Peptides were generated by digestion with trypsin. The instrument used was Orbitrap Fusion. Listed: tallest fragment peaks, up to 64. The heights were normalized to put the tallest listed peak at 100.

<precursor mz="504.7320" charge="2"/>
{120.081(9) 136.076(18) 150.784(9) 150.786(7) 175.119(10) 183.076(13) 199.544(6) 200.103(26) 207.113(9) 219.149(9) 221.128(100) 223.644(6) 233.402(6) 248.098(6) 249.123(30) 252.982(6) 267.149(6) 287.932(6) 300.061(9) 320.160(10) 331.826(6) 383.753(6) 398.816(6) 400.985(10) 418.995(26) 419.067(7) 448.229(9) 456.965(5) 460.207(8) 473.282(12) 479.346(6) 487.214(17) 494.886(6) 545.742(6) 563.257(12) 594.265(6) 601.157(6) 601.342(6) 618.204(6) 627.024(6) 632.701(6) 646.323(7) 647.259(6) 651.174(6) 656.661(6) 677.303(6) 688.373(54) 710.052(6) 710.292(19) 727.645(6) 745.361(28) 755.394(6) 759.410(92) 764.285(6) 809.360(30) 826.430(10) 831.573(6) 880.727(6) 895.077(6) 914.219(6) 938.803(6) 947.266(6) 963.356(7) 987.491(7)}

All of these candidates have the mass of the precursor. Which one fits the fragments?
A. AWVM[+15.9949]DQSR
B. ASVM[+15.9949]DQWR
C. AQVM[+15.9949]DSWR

Choice C (AQVM[+15.9949]DSWR).

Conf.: 99%
Identified fragments: 175.119 -> y1, 183.076 -> b2-NH3, 200.103 -> b2, 448.229 -> y3, 460.207 -> y7-H2O 2+, 563.257 -> y4, 710.292 -> y5, 745.361 -> y6-CH4SO, 809.360 -> y6